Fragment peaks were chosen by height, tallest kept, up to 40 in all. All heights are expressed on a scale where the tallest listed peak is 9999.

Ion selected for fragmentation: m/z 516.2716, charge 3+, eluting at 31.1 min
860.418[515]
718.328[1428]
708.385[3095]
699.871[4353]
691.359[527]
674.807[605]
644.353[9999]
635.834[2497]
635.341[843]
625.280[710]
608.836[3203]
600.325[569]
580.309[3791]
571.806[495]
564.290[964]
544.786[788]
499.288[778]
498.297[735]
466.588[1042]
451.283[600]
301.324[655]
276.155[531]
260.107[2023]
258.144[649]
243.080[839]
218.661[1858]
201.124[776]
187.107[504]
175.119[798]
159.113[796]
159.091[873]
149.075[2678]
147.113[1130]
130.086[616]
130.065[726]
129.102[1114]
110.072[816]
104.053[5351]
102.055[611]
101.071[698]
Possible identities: {"MQAGEEVTELRRK": "strong"}
Formula: C63H111N21O22S
Cleavages seen: 5 of 12
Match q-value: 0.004
Neutral mass: 1545.793 Da
Order taken from the database: G4-E6, V7-R12
Ion assignments: y11^2 (644.353), immonium M (104.053), y12-17^2 (699.871), y10^2 (608.836), y12^2 (708.385), b2 (260.107), y1 (147.113), y1-18 (129.102), b2-17 (243.080), internal VT (201.124), immonium Q (101.071), y1-17 (130.086), immonium E (102.055), y7^2 (451.283), y10-17^2 (600.325), y9-17^2 (571.806)

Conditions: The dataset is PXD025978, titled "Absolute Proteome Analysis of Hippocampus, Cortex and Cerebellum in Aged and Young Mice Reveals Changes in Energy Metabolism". The biological material was derived from Mus musculus. Conditions of this sample: strain: C57BL/10J; extract: SDS lysate, MED FASP LysC and trypsin digest. Protein digestion was performed with trypsin. Which instrument and fragmentation? Q Exactive HF and HCD.